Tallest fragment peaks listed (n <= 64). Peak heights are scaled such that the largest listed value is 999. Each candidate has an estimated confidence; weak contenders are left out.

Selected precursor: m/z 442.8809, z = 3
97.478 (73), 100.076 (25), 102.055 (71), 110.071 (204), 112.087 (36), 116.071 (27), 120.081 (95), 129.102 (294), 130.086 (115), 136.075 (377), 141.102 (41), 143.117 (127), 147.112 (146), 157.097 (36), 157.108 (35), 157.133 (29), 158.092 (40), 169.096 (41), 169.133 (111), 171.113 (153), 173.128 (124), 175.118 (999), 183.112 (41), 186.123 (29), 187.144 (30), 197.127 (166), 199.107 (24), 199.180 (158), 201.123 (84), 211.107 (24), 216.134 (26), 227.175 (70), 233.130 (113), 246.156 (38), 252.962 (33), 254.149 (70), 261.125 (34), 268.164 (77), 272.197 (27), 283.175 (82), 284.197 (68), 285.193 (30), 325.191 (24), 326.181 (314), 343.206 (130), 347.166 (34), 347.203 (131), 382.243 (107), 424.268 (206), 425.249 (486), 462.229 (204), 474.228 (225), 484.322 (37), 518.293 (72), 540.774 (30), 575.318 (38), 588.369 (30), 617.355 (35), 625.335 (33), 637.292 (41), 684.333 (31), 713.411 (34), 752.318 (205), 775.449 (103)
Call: RTTDYDLDATR
Reliability: 0.99
PTMs: none
Molecular formula: C54H87N17O22
Calculated monoisotopic mass: 1325.6212 Da
Explained intensity: 33%
Protein match: Probable glucose transporter HXT5 (HXT5, P38695)
Neutral mass: 1325.621 Da
Residues whose order the peaks leave open: R1-D4, A9-T10
Annotated peaks: 175.12: y1 +R | 347.20: y3 +AT | 462.23: y4 +D | 575.32: y5 +L | 474.23: b4 | 637.29: b5 +Y | 752.32: b6 +D | 157.11: y1-H2O | 158.09: y1-NH3 | 112.09: immonium R-NH3 | 136.08: immonium Y

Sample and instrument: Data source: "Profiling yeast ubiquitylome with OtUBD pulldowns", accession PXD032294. Sample organism: Saccharomyces cerevisiae. The enzyme used for digestion was trypsin. Data acquired on Q Exactive.